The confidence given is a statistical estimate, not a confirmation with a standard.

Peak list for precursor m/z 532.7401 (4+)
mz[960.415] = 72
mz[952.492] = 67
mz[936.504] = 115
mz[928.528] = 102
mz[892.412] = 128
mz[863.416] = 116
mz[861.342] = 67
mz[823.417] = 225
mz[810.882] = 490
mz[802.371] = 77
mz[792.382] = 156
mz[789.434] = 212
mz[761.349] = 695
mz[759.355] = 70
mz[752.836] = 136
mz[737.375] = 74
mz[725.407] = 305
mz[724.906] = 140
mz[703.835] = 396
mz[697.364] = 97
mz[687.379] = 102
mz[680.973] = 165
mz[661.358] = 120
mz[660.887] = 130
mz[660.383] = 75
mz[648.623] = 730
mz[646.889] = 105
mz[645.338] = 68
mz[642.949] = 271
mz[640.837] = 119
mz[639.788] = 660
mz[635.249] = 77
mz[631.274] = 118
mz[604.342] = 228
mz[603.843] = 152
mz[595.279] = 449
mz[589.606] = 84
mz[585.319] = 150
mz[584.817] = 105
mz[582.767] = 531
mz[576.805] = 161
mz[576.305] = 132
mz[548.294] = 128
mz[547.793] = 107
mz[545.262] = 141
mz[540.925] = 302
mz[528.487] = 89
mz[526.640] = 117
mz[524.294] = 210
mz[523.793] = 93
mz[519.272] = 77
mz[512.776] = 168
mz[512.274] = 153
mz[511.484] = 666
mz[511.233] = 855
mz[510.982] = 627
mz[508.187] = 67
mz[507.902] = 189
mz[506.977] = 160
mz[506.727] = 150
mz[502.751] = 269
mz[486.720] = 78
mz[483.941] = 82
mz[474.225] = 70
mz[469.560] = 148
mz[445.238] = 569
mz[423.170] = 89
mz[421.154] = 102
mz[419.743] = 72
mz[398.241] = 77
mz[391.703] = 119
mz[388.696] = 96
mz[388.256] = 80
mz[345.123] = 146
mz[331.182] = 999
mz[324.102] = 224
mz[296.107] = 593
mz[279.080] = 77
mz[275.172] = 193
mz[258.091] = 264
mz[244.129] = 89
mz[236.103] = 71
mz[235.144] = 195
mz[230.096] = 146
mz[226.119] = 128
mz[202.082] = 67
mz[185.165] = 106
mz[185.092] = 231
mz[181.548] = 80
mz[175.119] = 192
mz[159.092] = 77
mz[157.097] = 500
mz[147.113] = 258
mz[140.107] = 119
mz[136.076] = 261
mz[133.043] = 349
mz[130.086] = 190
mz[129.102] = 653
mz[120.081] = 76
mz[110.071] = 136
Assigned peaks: 175.119 -> y1, 661.358 -> y5, 331.182 -> y5++, 388.696 -> y6++, 445.238 -> y7++, 502.751 -> y8++, 582.767 -> y9++, 639.788 -> y10++, 703.835 -> y11++, 469.560 -> y11+++, 761.349 -> y12++, 507.902 -> y12+++, 810.882 -> y13++, 540.925 -> y13+++, 892.412 -> y14++, 595.279 -> y14+++, 648.623 -> y15+++, 486.720 -> y15++++, 680.973 -> y16+++, 510.982 -> y16++++, 185.092 -> b2, 345.123 -> b3, 508.187 -> b4, 474.225 -> y3-NH3, 545.262 -> y4-NH3, 759.355 -> y6-NH3, 631.274 -> y10-NH3++, 752.836 -> y12-NH3++, 802.371 -> y13-NH3++, 157.097 -> a2, 528.487 -> prec-NH3++++, 230.096 -> PC(+57.02)-CO internal, 244.129 -> DK internal, 258.091 -> PC(+57.02) internal, 296.107 -> C(+57.02)Y-CO internal, 324.102 -> C(+57.02)Y internal, 421.154 -> PC(+57.02)Y internal, 423.170 -> C(+57.02)YV internal, 635.249 -> PC(+57.02)YVD internal, 133.043 -> imm C(cam), 136.076 -> imm Y, 511.233 -> y16++++ isotope, 511.484 -> y16++++ 2nd isotope
Peptide candidates:
  SPC(+57.02)YVDKNC(+57.02)DLDVAC(+57.02)RR | 99%
Formula: C85H138N28O30S3
Mass error: +0.8 ppm
Intensity explained: 63%
Bonds covered: 13 of 16
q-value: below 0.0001
Species: Homo sapiens
Measured neutral mass: 2126.931 Da

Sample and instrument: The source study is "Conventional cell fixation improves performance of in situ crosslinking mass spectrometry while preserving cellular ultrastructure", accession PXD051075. Species in the dataset: Escherichia coli and Homo sapiens. The study tests whether pre-fixing cells with 4% formaldehyde, optionally followed by Triton X-100 permeabilization, preserves cell structure and improves in situ protein labeling and crosslinking for crosslinking mass spectrometry. These runs are monovalent NHS-ester labeling experiments in A549 lung carcinoma cells, comparing live cells with formaldehyde-fixed and fixed plus permeabilized cells, to measure the percent of the proteome labeled. Sample conditions: strain: A549; material: cells; treatment: no fixation; dose: 1 mM labeling reagent; time: 30 min labeling; medium: Ham's F-12K with 10% FBS. Digestion: trypsin. The measurements used Orbitrap Eclipse as the mass spectrometer and HCD for fragmentation.